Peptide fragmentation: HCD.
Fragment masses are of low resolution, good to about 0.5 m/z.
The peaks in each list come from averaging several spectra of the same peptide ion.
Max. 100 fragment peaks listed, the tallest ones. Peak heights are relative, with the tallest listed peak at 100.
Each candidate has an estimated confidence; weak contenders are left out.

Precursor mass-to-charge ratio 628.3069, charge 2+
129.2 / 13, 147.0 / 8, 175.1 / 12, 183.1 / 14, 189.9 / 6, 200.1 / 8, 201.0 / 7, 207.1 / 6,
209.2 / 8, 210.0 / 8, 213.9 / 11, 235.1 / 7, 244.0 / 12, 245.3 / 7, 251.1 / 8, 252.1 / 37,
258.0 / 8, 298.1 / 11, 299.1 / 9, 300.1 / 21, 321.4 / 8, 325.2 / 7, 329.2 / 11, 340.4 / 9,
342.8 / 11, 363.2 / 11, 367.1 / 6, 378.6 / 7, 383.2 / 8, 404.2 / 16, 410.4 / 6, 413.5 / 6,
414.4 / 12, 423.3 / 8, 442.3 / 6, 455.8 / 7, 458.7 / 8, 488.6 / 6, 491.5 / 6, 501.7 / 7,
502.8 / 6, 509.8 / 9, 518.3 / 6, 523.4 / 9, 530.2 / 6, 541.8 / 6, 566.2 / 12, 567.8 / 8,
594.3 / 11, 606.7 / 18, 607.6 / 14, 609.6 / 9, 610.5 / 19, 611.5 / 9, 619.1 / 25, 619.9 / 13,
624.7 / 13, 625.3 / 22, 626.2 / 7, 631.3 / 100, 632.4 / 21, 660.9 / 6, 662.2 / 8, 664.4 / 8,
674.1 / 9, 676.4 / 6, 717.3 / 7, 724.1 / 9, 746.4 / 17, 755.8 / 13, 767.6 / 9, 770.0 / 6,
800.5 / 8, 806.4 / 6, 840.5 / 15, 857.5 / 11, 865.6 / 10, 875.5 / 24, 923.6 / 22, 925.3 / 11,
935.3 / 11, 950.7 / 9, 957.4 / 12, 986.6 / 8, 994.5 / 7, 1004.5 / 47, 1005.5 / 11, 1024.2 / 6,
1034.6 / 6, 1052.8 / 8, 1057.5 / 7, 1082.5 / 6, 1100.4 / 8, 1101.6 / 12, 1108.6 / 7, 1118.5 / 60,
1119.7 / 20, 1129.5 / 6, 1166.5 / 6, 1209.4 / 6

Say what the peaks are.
{"y1 +R": 175.1, "y5": 631.3, "y6 +D": 746.4, "y7 +E": 875.5, "y8 +E": 1004.5, "y9 +N": 1118.5, "b2 +HN": 252.1, "b5 +EED": 625.3, "y3-NH3": 404.2, "y7-H2O": 857.5, "b2-NH3": 235.1, "b3-H2O": 363.2, "b5 isotope": 626.2, "y5 isotope": 632.4, "y8 isotope": 1005.5, "y9 isotope": 1119.7}

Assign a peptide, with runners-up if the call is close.
* HNEEDPIFVR, 99%

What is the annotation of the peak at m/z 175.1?
What appears at m/z 175.1 is y1, namely the last residue (R), charge 1+.

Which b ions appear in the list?
b2 and b5.

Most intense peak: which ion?
That peak, m/z 631.3, is y5: the last 5 residues (PIFVR), charge 1+.